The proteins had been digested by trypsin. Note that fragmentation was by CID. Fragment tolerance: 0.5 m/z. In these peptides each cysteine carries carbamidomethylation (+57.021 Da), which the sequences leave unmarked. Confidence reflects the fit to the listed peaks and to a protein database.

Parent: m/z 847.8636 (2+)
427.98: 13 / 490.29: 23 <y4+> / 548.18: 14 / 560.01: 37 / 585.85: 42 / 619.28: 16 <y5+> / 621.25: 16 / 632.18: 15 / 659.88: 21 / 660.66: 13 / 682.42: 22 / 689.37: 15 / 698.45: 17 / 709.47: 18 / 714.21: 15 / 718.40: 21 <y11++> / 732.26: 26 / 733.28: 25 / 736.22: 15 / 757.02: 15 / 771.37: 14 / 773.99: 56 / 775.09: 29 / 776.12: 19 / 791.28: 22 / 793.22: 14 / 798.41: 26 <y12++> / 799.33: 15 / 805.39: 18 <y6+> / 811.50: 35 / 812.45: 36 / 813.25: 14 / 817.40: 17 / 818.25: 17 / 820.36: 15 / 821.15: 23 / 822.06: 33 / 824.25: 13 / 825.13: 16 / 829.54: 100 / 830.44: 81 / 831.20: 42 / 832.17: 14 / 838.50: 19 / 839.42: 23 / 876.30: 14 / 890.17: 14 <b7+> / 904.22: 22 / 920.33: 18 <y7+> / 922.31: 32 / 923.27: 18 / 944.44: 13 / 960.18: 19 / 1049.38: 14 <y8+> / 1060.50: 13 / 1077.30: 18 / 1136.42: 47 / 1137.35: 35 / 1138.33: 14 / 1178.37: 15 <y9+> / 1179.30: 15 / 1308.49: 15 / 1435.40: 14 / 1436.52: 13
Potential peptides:
  VCQEEEDWETIEK: highly likely, 90%
Modifications: only the fixed ones
Intensity explained: 11%
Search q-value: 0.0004
Neutral mass: 1693.713 Da
Order taken from the database: Q3-E4, T10-K13